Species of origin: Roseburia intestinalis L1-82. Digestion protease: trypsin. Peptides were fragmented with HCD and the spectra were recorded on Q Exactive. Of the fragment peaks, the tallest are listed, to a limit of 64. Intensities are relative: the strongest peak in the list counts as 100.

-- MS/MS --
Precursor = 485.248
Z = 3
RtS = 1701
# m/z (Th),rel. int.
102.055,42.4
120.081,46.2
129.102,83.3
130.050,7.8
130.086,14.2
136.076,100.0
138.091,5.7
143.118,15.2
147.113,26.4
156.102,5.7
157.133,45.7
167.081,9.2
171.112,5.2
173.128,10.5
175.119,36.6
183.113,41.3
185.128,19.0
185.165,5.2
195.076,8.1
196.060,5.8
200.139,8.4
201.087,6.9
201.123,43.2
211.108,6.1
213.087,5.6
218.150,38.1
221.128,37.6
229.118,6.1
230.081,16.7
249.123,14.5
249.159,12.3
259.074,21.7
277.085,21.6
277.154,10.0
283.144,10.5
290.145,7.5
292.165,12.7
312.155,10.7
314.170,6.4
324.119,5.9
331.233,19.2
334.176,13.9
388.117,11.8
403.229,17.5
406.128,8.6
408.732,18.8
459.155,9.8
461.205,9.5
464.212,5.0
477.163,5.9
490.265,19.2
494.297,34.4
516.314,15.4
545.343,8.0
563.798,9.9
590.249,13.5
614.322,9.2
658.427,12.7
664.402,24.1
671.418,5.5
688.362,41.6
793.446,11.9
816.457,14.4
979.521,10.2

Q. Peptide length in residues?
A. Number of residues: 13.

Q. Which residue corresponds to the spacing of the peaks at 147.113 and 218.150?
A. The two peaks differ by 71.037; this matches alanine (A), residue mass 71.037.

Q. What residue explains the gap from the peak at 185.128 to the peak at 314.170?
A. The difference is 129.042, which corresponds to glutamate (E), residue mass 129.043.

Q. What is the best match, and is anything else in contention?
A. {"AIEM[Oxidation]EAEGIYLAK": "99%"}

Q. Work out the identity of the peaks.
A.
m/z 147.113: y1
m/z 218.150: y2
m/z 331.233: y3
m/z 494.297: y4
m/z 664.402: y6
m/z 793.446: y7
m/z 185.128: b2
m/z 314.170: b3
m/z 461.205: b4
m/z 590.249: b5
m/z 129.102: y1-H2O
m/z 130.086: y1-NH3
m/z 200.139: y2-H2O
m/z 201.123: y2-NH3
m/z 157.133: a2
m/z 334.176: int(GIY)
m/z 388.117: int(EM[Oxidation]E-H2O)
m/z 406.128: int(EM[Oxidation]E)
m/z 477.163: int(EM[Oxidation]EA)
m/z 102.055: Imm-E
m/z 136.076: Imm-Y

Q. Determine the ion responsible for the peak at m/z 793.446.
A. The peak at m/z 793.446 is the ion y7, which here means the last 7 residues (EGIYLAK), charge 1+.

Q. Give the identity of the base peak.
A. The ion observed at m/z 136.076 is Imm-Y. It represents the immonium ion of tyrosine.

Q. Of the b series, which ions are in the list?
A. b2, b3, b4 and b5.